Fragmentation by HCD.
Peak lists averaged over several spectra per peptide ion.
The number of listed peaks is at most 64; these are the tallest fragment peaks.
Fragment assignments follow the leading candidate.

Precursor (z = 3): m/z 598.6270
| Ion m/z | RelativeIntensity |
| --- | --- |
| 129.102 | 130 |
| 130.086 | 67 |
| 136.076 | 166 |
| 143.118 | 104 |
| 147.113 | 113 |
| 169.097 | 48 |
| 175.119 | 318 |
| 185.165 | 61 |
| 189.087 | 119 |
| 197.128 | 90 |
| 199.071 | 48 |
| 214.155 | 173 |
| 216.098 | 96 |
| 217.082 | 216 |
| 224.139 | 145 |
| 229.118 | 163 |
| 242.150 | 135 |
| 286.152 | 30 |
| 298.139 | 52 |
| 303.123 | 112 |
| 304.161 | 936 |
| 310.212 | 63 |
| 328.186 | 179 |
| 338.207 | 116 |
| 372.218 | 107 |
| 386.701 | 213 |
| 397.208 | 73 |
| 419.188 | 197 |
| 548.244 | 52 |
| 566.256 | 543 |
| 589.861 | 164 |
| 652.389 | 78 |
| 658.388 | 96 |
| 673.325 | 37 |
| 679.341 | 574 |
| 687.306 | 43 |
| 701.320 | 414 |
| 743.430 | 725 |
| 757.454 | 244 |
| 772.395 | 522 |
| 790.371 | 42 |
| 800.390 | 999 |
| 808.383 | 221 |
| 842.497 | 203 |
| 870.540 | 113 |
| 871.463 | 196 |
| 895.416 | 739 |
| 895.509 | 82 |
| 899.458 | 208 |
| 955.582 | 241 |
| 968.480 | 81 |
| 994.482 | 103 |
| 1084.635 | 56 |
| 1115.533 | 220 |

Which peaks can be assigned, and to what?
y1 175.119, y2 304.161, y3 419.188, y4 566.256, y5 679.341, y6 808.383, y7 895.416, y8 994.482, b7 701.320, b8 800.390, b9 899.458, b11 1115.533, y2-H2O 286.152, y4-H2O 548.244, y6-H2O 790.371, b10-H2O 968.480, a2 143.118, a7 673.325, a8 772.395, a9 871.463, internal-SE-CO 189.087, internal-SE-H2O 199.071, internal-SE 217.082, internal-LD 229.118

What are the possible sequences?
GLDRDSGVVSELFDER [near certain, 99%]

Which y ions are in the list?
y1, y2, y3, y4, y5, y6, y7 and y8.

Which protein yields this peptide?
Phosphoenolpyruvate synthase (ppsA, P23538), residues 711 to 726.